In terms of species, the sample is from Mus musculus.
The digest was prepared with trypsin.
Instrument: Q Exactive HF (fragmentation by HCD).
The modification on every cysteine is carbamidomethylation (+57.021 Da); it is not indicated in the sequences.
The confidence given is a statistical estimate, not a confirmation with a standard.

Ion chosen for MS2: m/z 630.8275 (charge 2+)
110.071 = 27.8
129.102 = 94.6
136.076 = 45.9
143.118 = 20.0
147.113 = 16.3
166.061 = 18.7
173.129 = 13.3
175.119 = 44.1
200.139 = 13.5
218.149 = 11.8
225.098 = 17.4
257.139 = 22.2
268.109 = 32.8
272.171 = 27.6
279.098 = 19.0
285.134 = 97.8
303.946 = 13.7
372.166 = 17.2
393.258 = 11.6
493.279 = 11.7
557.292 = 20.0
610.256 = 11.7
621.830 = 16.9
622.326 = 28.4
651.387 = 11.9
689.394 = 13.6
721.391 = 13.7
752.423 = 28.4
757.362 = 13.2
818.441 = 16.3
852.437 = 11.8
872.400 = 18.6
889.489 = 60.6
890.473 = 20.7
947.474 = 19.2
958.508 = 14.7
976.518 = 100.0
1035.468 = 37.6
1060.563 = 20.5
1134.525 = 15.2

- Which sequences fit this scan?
  FHSHTLSLYR
How sure: 99%
Other contenders: none close

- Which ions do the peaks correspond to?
  m/z 175.119: y(1)
m/z 651.387: y(5)
m/z 752.423: y(6)
m/z 889.489: y(7)
m/z 976.518: y(8)
m/z 557.292: y(9)++
m/z 285.134: b(2)
m/z 372.166: b(3)
m/z 958.508: y(8)-H2O
m/z 257.139: a(2)
m/z 225.098: int HS
m/z 110.071: imm(H)
m/z 136.076: imm(Y)
Likely also present: AKLEETITQAR, 2+, precursor 630.35. Ions: b(2) 200.139, y(6) 689.394, y(7) 818.441, y(8) 947.474, y(9) 1060.563